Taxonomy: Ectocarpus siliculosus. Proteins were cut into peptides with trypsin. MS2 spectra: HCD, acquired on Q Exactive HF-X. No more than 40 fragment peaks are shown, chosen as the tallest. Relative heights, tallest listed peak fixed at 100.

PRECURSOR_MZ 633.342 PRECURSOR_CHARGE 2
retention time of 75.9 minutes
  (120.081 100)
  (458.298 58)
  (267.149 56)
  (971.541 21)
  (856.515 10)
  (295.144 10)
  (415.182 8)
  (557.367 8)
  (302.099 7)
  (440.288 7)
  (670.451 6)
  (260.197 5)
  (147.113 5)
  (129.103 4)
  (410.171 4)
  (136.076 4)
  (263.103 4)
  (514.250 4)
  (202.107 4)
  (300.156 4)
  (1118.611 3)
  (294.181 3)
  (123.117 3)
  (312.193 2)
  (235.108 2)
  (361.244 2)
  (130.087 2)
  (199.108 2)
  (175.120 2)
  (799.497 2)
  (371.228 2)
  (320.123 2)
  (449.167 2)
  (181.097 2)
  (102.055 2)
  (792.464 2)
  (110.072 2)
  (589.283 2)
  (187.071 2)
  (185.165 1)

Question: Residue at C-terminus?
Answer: Lysine, written K.

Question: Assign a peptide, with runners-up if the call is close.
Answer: FFDGELVPTLK, probability 99%

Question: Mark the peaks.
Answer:
mz,ion
102.06,immonium E
120.08,immonium F
129.10,y(1)-H2O
130.09,y(1)-NH3
147.11,y(1)
181.10,int(PT-H2O)
187.07,int(GE)
199.11,int(PT)
235.11,int(FD-CO)
260.20,y(2)
263.10,int(FD)
267.15,a(2)
294.18,int(PTL-H2O)
295.14,b(2)
300.16,int(GEL)
302.10,int(DGE)
312.19,int(PTL)
320.12,int(FDG)
361.24,y(3)
410.17,b(3)
415.18,int(DGEL)
440.29,y(4)-H2O
449.17,int(FDGE)
458.30,y(4)
557.37,y(5)
670.45,y(6)
799.50,y(7)
856.52,y(8)
971.54,y(9)
1118.61,y(10)

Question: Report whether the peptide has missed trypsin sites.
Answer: There are none.

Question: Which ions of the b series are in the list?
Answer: b2 and b3.

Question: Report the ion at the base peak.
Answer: What appears at m/z 120.081 is immonium F, namely the immonium ion of phenylalanine.

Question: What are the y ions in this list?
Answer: y1, y2, y3, y4, y5, y6, y7, y8, y9 and y10.